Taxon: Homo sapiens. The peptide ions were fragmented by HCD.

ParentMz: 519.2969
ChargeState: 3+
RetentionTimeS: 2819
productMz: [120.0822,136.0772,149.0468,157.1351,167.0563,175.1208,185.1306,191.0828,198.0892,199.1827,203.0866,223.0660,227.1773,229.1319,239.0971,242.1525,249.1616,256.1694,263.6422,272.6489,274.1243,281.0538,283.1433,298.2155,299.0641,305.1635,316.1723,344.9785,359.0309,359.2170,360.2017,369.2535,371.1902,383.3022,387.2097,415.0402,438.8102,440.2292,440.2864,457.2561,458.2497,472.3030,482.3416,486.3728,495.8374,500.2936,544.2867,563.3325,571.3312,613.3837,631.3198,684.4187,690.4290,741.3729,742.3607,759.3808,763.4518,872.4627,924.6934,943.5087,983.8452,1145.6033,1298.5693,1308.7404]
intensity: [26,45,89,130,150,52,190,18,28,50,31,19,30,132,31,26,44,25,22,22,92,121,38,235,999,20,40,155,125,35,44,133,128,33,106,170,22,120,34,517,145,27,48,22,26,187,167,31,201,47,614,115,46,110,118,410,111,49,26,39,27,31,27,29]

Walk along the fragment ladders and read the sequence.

Neutral mass 1554.869 Da (precursor m/z 519.2969, 3+).

The y ions, taken from the C-terminus, build up from water plus a proton (19.018):
y1 175.1208: +156.1030 = R
y3 360.2017: +185.0809 = a mass that would fit A + N, or G + Q
y4 457.2561: +97.0544 = P
y5 544.2867: +87.0306 = S
y6 631.3198: +87.0331 = S
y7 759.3808: +128.0610 = Q
y8 872.4627: +113.0819 = L/I
y9 943.5087: +71.0460 = A
Interval from the last y ion to the full peptide (MH+): 612.37 = a stretch of undetermined residues

b ladder as read from the N-terminus, with a proton (1.007) as the base:
b2 185.1306: +184.1233 = a mass that would fit A + L/I
b3 298.2155: +113.0849 = L/I
b5 482.3416: +184.1261 = a mass that would fit A + L/I
b6 613.3837: +131.0421 = M
b7 684.4187: +71.0350 = A

These steps get as far as [gap 184.1233]L[gap 184.1261]MALQSSP[gap 185.0809]R, leaving the gaps open. Any L could be I.

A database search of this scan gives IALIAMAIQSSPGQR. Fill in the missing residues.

Gap 184.1233 -> IA (184.121)
Gap 184.1261 -> IA (184.121)
Gap 185.0809 -> GQ (185.080)
The whole peptide comes to 1554.855 Da, against 1554.869 measured.

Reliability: very strong, 99%
Ions assigned: 175.12 -> y1, 360.20 -> y3, 457.26 -> y4, 229.13 -> y4++, 544.29 -> y5, 272.65 -> y5++, 631.32 -> y6, 759.38 -> y7, 872.46 -> y8, 943.51 -> y9, 185.13 -> b2, 298.22 -> b3, 482.34 -> b5, 613.38 -> b6, 684.42 -> b7, 440.23 -> y4-NH3, 263.64 -> y5-H2O++, 741.37 -> y7-H2O, 742.36 -> y7-NH3, 371.19 -> y7-H2O++, 157.14 -> a2, 199.18 -> int LI-CO, 203.09 -> int AM, 227.18 -> int LI, 242.15 -> int IQ, 274.12 -> int AMA, 283.14 -> int PGQ, 316.17 -> int IAM, 369.25 -> int ALIA, 387.21 -> int IAMA